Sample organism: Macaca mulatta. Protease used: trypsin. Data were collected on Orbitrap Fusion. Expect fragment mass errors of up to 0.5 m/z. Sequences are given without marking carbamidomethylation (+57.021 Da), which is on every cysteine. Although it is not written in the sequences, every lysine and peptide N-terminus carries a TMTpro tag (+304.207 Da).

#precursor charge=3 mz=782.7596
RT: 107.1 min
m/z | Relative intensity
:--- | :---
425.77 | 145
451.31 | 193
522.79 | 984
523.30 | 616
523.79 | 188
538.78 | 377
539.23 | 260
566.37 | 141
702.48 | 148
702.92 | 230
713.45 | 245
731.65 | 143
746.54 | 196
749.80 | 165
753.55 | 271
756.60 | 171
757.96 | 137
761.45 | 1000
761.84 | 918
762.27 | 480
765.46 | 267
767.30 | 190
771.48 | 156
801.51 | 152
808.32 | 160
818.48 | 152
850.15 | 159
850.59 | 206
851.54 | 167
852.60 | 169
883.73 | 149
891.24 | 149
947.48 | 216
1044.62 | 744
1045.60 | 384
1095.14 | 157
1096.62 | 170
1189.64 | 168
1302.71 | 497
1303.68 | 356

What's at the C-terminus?
K, that is, lysine.

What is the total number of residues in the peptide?
13 residues in total.

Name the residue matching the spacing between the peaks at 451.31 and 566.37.
Spacing 115.06 -> aspartate (D), residue mass 115.03.

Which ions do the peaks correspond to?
{"y1 +K": 451.31, "y2 +D": 566.37, "y3 +F": 713.45, "y4 +H": 850.59, "y4 2+": 425.77, "y5 +P": 947.48, "y6 +P": 1044.62, "y6 2+": 522.79, "b3 +FWY": 801.51, "b5 2+ +QM[Oxidation]": 538.78, "b6 +I": 1189.64, "b7 +L": 1302.71, "b11 2+": 891.24, "y6 iso1": 1045.60, "b7 iso1": 1303.68}

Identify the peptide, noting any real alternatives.
FWYQM[Oxidation]ILPPHFDK, probability 99%